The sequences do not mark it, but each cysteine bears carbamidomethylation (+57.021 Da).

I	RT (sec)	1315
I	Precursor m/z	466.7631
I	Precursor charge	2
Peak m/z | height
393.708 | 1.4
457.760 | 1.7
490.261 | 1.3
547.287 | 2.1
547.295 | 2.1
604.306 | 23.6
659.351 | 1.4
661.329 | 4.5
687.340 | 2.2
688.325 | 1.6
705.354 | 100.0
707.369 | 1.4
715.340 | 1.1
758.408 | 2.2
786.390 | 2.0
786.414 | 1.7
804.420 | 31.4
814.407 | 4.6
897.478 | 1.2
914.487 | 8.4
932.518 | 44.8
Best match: KVTGGLSDR - 0.99
Modifications: none; Precursor error: +3.2 ppm; Measured neutral mass: 931.512 Da
Interpreted peaks: 490.261 -> y4, 547.287 -> y5, 604.306 -> y6, 705.354 -> y7, 804.420 -> y8, 758.408 -> b8, 687.340 -> y7-H2O, 688.325 -> y7-NH3, 786.414 -> y8-H2O, 393.708 -> y8-H2O++, 457.760 -> precursor-H2O++, 932.518 -> precursor

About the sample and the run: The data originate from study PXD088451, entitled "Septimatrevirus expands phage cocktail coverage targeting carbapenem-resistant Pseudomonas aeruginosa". Peptides were produced with trypsin as the protease. Instrument used: timsTOF HT.